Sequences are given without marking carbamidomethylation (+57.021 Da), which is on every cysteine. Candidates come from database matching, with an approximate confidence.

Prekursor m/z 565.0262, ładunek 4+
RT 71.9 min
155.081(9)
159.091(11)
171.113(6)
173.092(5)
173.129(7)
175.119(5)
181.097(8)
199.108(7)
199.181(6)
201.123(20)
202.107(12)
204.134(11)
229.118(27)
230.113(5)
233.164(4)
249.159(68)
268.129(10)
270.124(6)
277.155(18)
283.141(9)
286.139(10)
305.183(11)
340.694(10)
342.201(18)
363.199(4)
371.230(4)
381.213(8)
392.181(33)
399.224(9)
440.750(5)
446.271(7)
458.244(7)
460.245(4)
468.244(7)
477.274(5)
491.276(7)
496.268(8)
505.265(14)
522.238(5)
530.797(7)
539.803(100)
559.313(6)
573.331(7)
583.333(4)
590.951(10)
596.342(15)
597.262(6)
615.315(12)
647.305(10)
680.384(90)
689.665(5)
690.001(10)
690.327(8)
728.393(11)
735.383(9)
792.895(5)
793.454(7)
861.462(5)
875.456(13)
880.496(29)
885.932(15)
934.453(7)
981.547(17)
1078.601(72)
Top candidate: ATQWGEDGRPFHFLFYTGK
ID confidence: 0.99
Modifications: none
Theoretical neutral mass: 2256.0752 Da
Bonds covered: 10 of 18
What each peak is: 155.081 b2-H2O | 159.091 immonium W | 173.092 b2 | 204.134 y2 | 283.141 b3-H2O | 305.183 y3 | 468.244 y4 | 590.951 y15+++ | 615.315 y5 | 728.393 y6 | 735.383 y12++ | 792.895 y13++ | 875.456 y7 | 885.932 y15++
Likely also present: YIDLLPTSLPHAVTR (3+, m/z 565.99): 175.119 y1 | 277.155 b2 | 392.181 b3 | 446.271 y4 | 505.265 b4 | 583.333 y5 | 680.384 y6 | 880.496 y8 | 981.547 y9 | 1078.601 y10

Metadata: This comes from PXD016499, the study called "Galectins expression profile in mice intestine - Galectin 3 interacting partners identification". Species sampled: Mus musculus. The sample: strain: C57BL/6; material: jejunum enterocytes. Enzyme used for proteolysis: trypsin. Ion dissociation was performed by HCD.